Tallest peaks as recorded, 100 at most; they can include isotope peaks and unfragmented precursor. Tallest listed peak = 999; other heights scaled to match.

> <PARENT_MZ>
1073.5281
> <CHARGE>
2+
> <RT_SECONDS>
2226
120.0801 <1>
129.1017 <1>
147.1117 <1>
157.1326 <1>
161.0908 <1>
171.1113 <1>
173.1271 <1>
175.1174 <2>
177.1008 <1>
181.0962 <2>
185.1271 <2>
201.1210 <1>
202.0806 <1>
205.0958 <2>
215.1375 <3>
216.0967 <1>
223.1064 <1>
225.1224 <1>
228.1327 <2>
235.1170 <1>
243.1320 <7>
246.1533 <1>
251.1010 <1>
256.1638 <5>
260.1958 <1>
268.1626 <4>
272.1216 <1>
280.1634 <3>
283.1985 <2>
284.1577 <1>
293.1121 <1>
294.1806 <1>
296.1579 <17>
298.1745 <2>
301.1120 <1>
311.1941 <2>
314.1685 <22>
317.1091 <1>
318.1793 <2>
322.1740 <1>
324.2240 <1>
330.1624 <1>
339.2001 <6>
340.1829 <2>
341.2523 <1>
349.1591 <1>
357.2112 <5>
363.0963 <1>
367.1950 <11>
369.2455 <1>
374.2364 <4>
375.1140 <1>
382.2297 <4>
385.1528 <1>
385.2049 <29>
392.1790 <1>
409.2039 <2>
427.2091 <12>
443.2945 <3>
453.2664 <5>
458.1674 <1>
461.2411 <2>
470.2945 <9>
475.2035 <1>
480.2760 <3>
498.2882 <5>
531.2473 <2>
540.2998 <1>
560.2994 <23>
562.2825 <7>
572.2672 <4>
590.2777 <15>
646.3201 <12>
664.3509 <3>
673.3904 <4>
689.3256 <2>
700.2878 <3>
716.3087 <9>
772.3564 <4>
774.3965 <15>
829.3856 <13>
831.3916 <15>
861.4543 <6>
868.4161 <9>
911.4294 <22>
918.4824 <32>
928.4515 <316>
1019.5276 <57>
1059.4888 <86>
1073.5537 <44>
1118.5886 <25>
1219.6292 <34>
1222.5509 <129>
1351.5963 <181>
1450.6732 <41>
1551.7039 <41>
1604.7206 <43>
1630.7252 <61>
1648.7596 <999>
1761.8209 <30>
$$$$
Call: ELAALPTVEYMPGGAGQNTAR (confidence 99%)
Modifications: none
Formula: C92H148N26O31S
Precursor mass error: -5.0 ppm
Intensity explained: 80%
Bonds covered: 15 of 20
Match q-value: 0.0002
Measured neutral mass: 2145.042 Da
Order not shown by the fragments: E1-L2, G13-A15, G16-Q17, N18-T19
Fragment annotation: 1648.76 y16, 928.45 y10, 1351.60 y13, 1222.55 y12, 1059.49 y11, 1551.70 y15, 1450.67 y14, 385.20 b4, 314.17 b3, 911.43 y10-NH3, 296.16 b3-H2O, 590.28 internal PTVEY, 831.39 y9, 646.32 y6, 367.20 b4-H2O, 470.29 a5, 243.13 b2, 498.29 b5, 357.21 a4, 256.16 internal LAA, 572.27 y5-NH3, 215.14 a2, 480.28 b5-H2O, 280.16 internal PTV-H2O, 461.24 y4, 185.13 internal LA, 175.12 y1, 298.17 internal PTV, 392.18 internal VEY, 246.15 y2, 369.25 internal LAAL, 330.16 internal TVE, 225.12 b2-H2O, 157.13 internal LA-CO, 201.12 internal TV, 293.11 internal EY, 173.13 internal TV-CO, 216.10 internal NT
Likely also present: GFINSDC(cam)MTVTGSTIGENLK, 2+, precursor 1072.50. Ions: 147.11 y1, 205.10 b2, 260.20 y2, 318.18 b3, 374.24 y3, 560.30 y5, 861.45 y8, 918.48 y9, 1019.53 y10, 1118.59 y11

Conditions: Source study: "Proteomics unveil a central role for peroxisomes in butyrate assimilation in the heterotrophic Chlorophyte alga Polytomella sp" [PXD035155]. Sample organism: Polytomella sp. SAG 198.80. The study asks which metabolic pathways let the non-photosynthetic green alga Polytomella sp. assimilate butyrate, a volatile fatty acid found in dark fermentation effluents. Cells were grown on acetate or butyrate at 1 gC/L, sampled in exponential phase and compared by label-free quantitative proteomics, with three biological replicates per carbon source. Peptides were produced with trypsin as the protease. Measurements were performed with Q Exactive HF as the instrument.